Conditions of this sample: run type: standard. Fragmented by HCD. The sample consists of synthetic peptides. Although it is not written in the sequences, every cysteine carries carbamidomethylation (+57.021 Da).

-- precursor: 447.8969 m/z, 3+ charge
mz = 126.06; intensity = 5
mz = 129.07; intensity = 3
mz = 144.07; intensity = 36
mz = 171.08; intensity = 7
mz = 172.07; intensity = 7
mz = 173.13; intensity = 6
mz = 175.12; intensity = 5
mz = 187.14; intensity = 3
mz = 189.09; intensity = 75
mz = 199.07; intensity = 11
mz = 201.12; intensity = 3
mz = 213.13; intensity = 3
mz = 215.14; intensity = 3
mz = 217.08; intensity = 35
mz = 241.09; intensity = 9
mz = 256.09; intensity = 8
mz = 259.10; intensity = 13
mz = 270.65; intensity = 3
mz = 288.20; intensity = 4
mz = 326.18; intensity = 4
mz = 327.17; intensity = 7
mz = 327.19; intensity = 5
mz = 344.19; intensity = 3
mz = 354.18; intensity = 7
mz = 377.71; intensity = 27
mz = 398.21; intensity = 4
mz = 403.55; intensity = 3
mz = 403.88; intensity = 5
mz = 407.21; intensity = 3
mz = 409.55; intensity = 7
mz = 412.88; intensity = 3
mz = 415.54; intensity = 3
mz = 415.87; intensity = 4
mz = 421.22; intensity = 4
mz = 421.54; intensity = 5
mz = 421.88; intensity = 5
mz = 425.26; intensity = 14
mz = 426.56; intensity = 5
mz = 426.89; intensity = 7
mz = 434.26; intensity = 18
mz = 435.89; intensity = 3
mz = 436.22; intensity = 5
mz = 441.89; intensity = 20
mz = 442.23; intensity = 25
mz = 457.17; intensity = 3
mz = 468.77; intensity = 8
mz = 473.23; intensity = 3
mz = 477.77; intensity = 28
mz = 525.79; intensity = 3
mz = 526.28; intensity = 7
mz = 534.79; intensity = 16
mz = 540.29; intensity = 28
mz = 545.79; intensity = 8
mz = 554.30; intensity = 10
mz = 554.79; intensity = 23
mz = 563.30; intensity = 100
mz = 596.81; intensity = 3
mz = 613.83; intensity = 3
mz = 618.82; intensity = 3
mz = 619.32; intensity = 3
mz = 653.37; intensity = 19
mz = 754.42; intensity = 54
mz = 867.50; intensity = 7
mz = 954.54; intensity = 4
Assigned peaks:
  175.12 y1 +R
  288.20 y2 +L
  425.26 y3 +H
  213.13 y3^2
  540.29 y4 +D
  270.65 y4^2
  653.37 y5 +I
  327.19 y5^2
  754.42 y6 +T
  377.71 y6^2
  867.50 y7 +I
  434.26 y7^2
  954.54 y8 +S
  477.77 y8^2
  534.79 y9^2 +N
  563.30 y10^2 +G
  613.83 y11^2 +T
  409.55 y11^3
  217.08 b2 +DT
  468.77 y8-H2O^2
  525.79 y9-H2O^2
  526.28 y9-NH3^2
  554.30 y10-H2O^2
  554.79 y10-NH3^2
  199.07 b2-H2O
  256.09 b3-H2O
  457.17 b5-H2O
  189.09 a2
  441.89 prec-H2O^3
  172.07 GN internal
  173.13 SI-CO internal
  187.14 IT-CO internal
  201.12 SI internal
  215.14 IT internal
  241.09 GNS-H2O internal
  259.10 GNS internal
  442.23 prec-H2O^3+i
Potential peptides:
1. DTGNSITIDHLR (confidence 0.99)
PTMs: none | Formula: C55H92N18O21 | Monoisotopic mass: 1340.6684 Da | Explained intensity: 80% | Backbone bonds with an ion: 11 of 11 | Measured neutral mass: 1340.669 Da